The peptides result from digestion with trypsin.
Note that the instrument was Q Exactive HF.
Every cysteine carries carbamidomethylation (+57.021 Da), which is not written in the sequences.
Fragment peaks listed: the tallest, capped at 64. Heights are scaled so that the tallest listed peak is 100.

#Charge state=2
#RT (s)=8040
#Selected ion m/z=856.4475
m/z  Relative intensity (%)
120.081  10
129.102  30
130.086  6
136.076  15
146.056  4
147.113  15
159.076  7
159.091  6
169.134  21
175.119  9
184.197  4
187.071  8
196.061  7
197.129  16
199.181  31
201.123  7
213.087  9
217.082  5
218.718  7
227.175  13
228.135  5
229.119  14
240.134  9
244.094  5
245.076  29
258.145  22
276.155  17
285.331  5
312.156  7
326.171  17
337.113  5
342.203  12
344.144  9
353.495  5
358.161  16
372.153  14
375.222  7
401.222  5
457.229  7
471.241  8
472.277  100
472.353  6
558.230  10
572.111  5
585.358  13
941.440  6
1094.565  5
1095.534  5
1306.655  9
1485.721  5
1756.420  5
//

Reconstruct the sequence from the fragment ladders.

Precursor: m/z 856.4475; charge: 2+; neutral mass: 1710.880 Da.

In the y series, reading runs from the C-terminus and begins at water plus a proton (19.018):
y1 147.113: +128.095 = K
y2 276.155: +129.042 = E
y3 375.222: +99.067 = V
y4 472.277: +97.055 = P
y5 585.358: +113.081 = L/I
y 1485.721: +900.363 = a stretch of undetermined residues
MH+ exceeds the last y ion by 226.17, corresponding to tentatively L/I + L/I

The b series goes from the N-terminus, and its starting value is a proton (1.007):
b2 227.175: +226.168 = tentatively L/I + L/I
b3 342.203: +115.028 = D
b4 471.241: +129.038 = E

Given the precursor mass, the b ion at 471.241 and the y ion at 585.358 break bonds that are 656.30 apart: a stretch of undetermined residues

Sequence with mass gaps: <gap 226.168>DE<gap 656.30>LPVEK. Mass does not tell L from I, so L stands for either.

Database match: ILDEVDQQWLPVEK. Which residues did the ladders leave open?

226.168: IL, 226.168 by calculation
656.30: VDQQW, 656.292 by calculation
Total: 1710.883 Da calculated, 1710.880 Da from the precursor.

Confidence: high
Ions assigned: y1+ 147.113, y2+ 276.155, y3+ 375.222, y4+ 472.277, y5+ 585.358, y12+ 1485.721, b2+ 227.175, b3+ 342.203, b4+ 471.241, y1-H2O+ 129.102, y1-NH3+ 130.086, y2-H2O+ 258.145, a2+ 199.181, int(PV-CO) 169.134, int(PV) 197.129, int(LD-CO) 201.123, int(DE-CO) 217.082, int(LD) 229.119, int(DQ) 244.094, int(DE) 245.076, int(PVE) 326.171, int(DEV) 344.144, int(LDE) 358.161, int(DQQ) 372.153, int(LDEV) 457.229, int(DQQW) 558.230, W immonium 159.091